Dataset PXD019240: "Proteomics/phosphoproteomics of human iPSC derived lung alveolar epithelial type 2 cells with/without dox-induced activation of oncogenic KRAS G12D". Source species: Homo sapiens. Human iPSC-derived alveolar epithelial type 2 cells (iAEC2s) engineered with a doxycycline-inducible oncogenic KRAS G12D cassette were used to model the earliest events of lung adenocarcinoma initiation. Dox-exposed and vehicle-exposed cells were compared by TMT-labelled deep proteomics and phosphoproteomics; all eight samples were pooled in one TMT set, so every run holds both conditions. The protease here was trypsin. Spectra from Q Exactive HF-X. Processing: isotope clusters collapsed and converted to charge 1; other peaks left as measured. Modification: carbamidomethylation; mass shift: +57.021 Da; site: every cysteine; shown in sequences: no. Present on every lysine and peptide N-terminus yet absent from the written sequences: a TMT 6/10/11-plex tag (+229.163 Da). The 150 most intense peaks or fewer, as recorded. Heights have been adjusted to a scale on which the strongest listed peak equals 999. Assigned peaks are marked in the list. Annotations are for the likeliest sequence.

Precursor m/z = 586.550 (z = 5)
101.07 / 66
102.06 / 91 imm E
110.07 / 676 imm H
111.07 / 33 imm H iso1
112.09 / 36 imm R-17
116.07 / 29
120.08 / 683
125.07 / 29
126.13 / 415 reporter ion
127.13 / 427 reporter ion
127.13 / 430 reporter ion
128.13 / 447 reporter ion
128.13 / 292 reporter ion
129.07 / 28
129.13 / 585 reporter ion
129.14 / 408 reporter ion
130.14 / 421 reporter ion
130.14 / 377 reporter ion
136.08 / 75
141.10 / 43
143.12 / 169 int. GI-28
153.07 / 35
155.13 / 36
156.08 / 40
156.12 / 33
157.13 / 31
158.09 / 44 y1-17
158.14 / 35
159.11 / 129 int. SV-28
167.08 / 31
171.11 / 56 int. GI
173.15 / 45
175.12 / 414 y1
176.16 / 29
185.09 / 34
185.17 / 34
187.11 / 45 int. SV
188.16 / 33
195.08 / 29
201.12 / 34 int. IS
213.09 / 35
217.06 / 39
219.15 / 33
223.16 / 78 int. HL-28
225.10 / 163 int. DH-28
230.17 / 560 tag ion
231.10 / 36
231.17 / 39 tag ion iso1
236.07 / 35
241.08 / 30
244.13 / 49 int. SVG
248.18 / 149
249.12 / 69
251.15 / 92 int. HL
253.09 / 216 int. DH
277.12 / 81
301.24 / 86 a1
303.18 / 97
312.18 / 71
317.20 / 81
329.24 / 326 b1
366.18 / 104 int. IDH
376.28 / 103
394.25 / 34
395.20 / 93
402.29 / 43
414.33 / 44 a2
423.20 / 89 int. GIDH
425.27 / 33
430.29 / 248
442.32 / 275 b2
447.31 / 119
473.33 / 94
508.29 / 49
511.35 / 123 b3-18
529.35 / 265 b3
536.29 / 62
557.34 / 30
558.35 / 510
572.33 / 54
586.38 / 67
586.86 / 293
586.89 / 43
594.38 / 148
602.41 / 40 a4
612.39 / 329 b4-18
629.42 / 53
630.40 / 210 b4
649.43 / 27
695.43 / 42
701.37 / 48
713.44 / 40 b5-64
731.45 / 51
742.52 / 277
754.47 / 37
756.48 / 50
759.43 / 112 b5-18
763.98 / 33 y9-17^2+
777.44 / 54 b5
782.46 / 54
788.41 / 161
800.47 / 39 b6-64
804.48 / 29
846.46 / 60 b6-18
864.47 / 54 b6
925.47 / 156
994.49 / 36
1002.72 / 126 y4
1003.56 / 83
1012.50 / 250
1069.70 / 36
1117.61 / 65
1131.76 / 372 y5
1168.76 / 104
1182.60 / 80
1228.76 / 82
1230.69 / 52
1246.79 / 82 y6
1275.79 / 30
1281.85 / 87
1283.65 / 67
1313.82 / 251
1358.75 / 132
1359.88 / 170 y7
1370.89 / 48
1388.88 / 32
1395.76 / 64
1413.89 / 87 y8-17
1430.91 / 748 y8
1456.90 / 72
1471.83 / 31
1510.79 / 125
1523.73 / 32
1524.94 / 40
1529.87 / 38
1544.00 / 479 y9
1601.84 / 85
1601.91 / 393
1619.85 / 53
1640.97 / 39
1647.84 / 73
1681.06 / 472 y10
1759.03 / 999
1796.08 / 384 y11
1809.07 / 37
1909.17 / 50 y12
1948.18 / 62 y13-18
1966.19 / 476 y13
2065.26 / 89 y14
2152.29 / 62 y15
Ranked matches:
1. VISTM[Oxidation]SVGIDHLALDEIKKR: 99%
PTMs: oxidation on M5; Theoretical neutral mass: 2927.7086 Da; Bonds covered: 17 of 19; Protein: Glyoxylate reductase/hydroxypyruvate reductase (GRHPR, Q9UBQ7)